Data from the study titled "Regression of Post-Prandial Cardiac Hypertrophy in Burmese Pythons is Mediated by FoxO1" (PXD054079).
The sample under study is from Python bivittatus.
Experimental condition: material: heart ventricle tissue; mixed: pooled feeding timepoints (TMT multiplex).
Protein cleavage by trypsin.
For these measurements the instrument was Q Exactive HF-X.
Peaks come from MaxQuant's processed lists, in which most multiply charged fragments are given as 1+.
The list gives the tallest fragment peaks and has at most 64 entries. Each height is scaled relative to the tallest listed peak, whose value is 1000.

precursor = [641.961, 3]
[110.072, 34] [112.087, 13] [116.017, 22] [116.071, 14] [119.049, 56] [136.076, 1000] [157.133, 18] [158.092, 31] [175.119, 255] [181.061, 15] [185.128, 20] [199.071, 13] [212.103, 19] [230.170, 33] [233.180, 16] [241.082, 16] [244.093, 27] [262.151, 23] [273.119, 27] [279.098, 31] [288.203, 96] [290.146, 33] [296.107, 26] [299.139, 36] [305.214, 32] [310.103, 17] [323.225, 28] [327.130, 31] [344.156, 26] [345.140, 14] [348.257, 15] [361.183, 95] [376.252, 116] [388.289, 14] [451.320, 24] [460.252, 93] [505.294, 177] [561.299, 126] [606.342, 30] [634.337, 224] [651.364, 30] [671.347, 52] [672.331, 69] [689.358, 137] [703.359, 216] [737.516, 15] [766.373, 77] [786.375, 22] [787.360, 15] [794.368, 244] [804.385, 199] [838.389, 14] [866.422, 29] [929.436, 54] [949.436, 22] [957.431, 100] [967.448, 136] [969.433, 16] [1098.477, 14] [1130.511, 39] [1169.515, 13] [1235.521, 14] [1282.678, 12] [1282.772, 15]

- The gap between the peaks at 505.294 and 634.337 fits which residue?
  The separation is 129.043, consistent with glutamate (E) at residue mass 129.043.

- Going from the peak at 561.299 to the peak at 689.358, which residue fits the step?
  The gap is 128.059, which matches glutamine (Q), residue mass 128.059.

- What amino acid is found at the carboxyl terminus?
  Arginine, R.

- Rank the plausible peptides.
  (tmtpro)-AEEC(cam)YYDQTVADR, probability 99%

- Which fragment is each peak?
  {"y1": 175.119, "y2": 290.146, "y3": 361.183, "y4": 460.252, "y5": 561.299, "y6": 689.358, "y7": 804.385, "y8": 967.448, "y9": 1130.511, "b1": 376.252, "b2": 505.294, "b3": 634.337, "b4": 794.368, "b5": 957.431, "b7": 1235.521, "y1-NH3": 158.092, "y2-NH3": 273.119, "y3-NH3": 344.156, "y6-H2O": 671.347, "y6-NH3": 672.331, "y7-H2O": 786.375, "y7-NH3": 787.360, "y8-H2O": 949.436, "a1": 348.257, "a3": 606.342, "a4": 766.373, "a5": 929.436, "int DQ": 244.093, "int YD": 279.098, "int DQT-H2O": 327.130, "int DQT": 345.140, "Imm-R-NH3": 112.087, "Imm-Y": 136.076, "tag ion": 305.214}

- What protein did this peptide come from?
  Laminin subunit alpha-2-like (LOC103060428, A0A9F2WHX4), residues 137 to 149.